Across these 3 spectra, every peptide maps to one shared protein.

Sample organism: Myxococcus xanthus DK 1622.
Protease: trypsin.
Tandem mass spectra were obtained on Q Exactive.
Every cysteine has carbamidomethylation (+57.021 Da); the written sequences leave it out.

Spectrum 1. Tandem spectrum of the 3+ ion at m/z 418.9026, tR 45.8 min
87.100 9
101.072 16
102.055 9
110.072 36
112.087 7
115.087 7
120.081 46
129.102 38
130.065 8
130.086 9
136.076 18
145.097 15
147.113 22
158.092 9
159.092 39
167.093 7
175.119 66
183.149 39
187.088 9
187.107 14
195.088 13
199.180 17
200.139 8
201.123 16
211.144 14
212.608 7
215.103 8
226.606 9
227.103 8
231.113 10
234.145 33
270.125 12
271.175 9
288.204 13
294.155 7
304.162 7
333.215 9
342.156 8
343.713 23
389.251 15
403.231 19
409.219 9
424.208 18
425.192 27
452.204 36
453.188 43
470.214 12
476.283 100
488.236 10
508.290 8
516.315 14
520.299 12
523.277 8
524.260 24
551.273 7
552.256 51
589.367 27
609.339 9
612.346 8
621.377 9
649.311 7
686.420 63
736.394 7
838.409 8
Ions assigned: 476.283: y4, 175.119: y1, 686.420: y6, 552.256: b5-NH3, 120.081: imm(F), 453.188: b4-NH3, 183.149: internal PL-CO, 452.204: b4-H2O, 110.072: imm(H), 589.367: y5, 343.713: y6++, 201.123: internal LS, 101.072: a1, 389.251: y3, 211.144: internal PL, 288.204: y2, 195.088: internal GH, 470.214: b4, 158.092: y1-NH3, 271.175: y2-NH3, 226.606: b4-H2O++, 342.156: internal FGH, 294.155: internal GHV, 112.087: imm(R-NH3), 551.273: b5-H2O, 167.093: internal GH-CO, 649.311: b6-NH3
Proposed peptide: QFGHVPLSTLR - 99%

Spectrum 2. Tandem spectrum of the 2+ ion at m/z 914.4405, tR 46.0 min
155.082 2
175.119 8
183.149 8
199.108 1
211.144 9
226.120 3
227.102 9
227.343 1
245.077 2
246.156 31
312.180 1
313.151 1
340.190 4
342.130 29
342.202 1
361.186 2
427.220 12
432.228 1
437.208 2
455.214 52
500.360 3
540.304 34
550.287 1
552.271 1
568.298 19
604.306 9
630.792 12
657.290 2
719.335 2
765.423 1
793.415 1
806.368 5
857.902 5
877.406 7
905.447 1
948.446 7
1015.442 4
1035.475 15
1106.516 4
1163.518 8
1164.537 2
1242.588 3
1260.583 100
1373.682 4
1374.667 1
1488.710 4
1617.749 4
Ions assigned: 1260.583: y14, 455.214: b4, 540.304: a5, 246.156: y2, 342.130: internal PED, 568.298: b5, 1035.475: y11, 427.220: a4, 630.792: y14++, 604.306: y6, 227.102: internal PE, 211.144: b2, 183.149: a2, 175.119: y1, 1163.518: y13, 877.406: y9, 948.446: y10, 806.368: y8, 857.902: y18++, 1106.516: y12, 1373.682: y15, 1488.710: y16, 1617.749: y17, 340.190: b3, 1242.588: y14-H2O, 226.120: internal PGA, 245.077: internal ED, 437.208: b4-H2O, 719.335: y7, 155.082: internal PG, 361.186: y3, 199.108: internal PE-CO, 905.447: precursor-H2O++, 313.151: internal PGAS, 550.287: b5-H2O, 552.271: internal PEDLP, 432.228: y4, 793.415: b8, 765.423: a8
Proposed peptide: LPEDLPGASAASDTAADAR - 99%

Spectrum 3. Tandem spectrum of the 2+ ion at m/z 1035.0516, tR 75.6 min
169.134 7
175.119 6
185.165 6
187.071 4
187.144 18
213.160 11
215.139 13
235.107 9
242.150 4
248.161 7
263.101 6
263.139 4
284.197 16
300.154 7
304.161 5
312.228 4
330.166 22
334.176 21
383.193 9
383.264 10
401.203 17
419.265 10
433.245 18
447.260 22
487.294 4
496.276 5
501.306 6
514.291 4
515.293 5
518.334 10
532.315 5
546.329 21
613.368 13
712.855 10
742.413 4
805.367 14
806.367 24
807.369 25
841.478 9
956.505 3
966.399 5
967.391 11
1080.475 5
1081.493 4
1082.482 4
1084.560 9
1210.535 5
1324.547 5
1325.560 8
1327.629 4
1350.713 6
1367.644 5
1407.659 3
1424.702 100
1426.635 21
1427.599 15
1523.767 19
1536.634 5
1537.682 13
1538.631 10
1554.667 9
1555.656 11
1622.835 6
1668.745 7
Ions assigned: 1424.702: y13, 447.260: b4, 546.329: b5, 334.176: internal VAY, 1523.767: y14, 433.245: internal VAYV, 284.197: b3, 613.368: y5, 213.160: b2, 712.855: y13++, 518.334: a5, 419.265: a4, 1084.560: y10, 841.478: y7, 1622.835: y15, 185.165: a2, 175.119: y1, 742.413: y6, 956.505: y8
Proposed peptide: LVAYVVPNEGADVEPEVLR - 99%

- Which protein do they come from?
  Non-ribosomal peptide synthase (MXAN_4596, Q1D3K9).